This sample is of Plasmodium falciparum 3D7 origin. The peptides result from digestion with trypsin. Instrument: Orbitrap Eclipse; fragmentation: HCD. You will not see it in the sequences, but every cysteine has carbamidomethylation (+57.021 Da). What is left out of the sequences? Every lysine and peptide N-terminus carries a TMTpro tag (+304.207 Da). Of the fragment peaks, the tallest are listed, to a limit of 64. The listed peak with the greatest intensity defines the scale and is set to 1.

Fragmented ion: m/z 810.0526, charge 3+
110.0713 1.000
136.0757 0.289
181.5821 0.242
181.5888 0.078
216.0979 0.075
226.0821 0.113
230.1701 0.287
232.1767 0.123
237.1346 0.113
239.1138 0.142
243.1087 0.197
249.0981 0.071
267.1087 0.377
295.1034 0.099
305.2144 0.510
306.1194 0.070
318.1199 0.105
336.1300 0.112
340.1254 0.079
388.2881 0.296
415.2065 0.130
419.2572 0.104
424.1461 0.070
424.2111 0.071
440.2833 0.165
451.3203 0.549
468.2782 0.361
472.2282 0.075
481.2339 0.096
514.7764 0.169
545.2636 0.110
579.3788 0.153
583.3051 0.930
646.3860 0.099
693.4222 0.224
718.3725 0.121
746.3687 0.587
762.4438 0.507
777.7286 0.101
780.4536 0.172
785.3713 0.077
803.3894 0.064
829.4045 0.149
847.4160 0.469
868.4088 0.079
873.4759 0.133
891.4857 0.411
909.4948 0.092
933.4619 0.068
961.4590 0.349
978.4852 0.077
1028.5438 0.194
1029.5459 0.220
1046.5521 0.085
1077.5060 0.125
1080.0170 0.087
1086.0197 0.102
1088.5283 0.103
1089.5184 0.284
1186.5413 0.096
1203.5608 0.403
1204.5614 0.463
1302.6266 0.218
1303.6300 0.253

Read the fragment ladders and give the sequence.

Precursor m/z = 810.0526, charge = 3+, neutral mass = 2427.136 Da.

In the y series, reading runs from the C-terminus and begins at water plus a proton (19.018):
y1 451.3203: +432.3025 = K(+304.21)
y2 579.3788: +128.0585 = Q
y3 693.4222: +114.0434 = N
Remainder from the last y ion to MH+: 1734.72 = a gap (residues unknown)

b series read N-terminus first; origin at a proton (1.007):
b1 468.2782: +467.2709 = Y with the terminal +304.21
b2 583.3051: +115.0269 = D
b3 746.3687: +163.0636 = Y
b4 847.4160: +101.0473 = T
b5 961.4590: +114.0430 = N
b6 1089.5184: +128.0594 = Q
b7 1203.5608: +114.0424 = N
b8 1302.6266: +99.0658 = V

b 1302.6266 plus y 693.4222 differs from the neutral mass plus two protons by 433.10 = a gap (residues unknown)

Result: YDYTNQNV[gap 433.10]NQK, incomplete where a mass is shown.

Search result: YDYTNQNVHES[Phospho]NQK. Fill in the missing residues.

HES[Phospho] weighs 433.100, for the gap of 433.10.
Calculated mass 2427.135 Da; observed 2427.136 Da.

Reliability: very high, 99%
Peak assignments:
m/z 110.0713: Imm-H
m/z 136.0757: Imm-Y
m/z 216.0979: internal TN
m/z 237.1346: internal VH
m/z 239.1138: internal HE-CO
m/z 243.1087: internal NQ
m/z 249.0981: internal HE-H2O
m/z 267.1087: internal HE
m/z 305.2144: cleaved tag
m/z 440.2833: a1
m/z 451.3203: y1
m/z 468.2782: b1
m/z 514.7764: y6-H3PO4²⁺
m/z 579.3788: y2
m/z 583.3051: b2
m/z 693.4222: y3
m/z 718.3725: a3
m/z 746.3687: b3
m/z 762.4438: y4-H3PO4
m/z 829.4045: b4-H2O
m/z 847.4160: b4
m/z 891.4857: y5-H3PO4
m/z 933.4619: a5
m/z 961.4590: b5
m/z 1028.5438: y6-H3PO4
m/z 1029.5459: y6-H3PO4+i
m/z 1089.5184: b6
m/z 1186.5413: b7-NH3
m/z 1203.5608: b7
m/z 1204.5614: b7+i
m/z 1302.6266: b8
m/z 1303.6300: b8+i